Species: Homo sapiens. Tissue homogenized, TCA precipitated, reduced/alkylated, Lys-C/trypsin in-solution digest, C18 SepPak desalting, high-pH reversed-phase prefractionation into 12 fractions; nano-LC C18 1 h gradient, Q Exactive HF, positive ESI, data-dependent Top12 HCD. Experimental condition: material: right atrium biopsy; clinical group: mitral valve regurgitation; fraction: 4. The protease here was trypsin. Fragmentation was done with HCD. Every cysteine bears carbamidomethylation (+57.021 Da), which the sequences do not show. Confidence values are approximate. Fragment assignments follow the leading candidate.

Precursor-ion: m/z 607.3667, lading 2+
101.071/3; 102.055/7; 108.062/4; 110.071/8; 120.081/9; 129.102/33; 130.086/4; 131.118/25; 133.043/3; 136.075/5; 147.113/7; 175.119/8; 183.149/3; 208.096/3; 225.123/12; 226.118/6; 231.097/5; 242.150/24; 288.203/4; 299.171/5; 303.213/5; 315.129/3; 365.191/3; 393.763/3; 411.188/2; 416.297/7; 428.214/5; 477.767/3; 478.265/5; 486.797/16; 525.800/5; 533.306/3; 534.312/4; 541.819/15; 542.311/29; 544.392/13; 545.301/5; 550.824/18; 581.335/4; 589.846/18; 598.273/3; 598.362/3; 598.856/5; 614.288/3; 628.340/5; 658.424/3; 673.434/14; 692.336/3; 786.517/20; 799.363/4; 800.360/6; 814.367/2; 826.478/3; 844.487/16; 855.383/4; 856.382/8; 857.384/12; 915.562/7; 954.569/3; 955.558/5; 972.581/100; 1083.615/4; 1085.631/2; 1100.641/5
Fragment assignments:
| m/z | ion |
|---|---|
| 147.113 | y1 +K |
| 303.213 | y2 +R |
| 416.297 | y3 +L |
| 544.392 | y4 +K |
| 673.434 | y5 +E |
| 786.517 | y6 +L |
| 393.763 | y6++ |
| 915.562 | y7 +E |
| 972.581 | y8 +G |
| 486.797 | y8++ |
| 1100.641 | y9 +Q |
| 550.824 | y9++ |
| 242.150 | b2 +LQ |
| 299.171 | b3 +G |
| 428.214 | b4 +E |
| 534.312 | b9++ |
| 129.102 | y1-H2O |
| 130.086 | y1-NH3 |
| 954.569 | y8-H2O |
| 955.558 | y8-NH3 |
| 1083.615 | y9-NH3 |
| 541.819 | y9-H2O++ |
| 542.311 | y9-NH3++ |
| 225.123 | b2-NH3 |
| 411.188 | b4-NH3 |
| 525.800 | b9-NH3++ |
| 598.362 | parent-H2O++ |
| 598.856 | parent-NH3++ |
| 315.129 | int(QGE) |
| 101.071 | imm. Q |
| 102.055 | imm. E |
Candidate: LQGELEKLRK (confidence 99%)
Modifications: none; Chemical formula: C53H96N16O16; Precursor error: -0.1 ppm; Share of listed intensity explained: 66%; Protein: Sarcolemmal membrane-associated protein (SLMAP, Q14BN4); Residues: 655-664; Protein's organism: Homo sapiens; Observed mass: 1212.719 Da; Residues the ladder does not order: none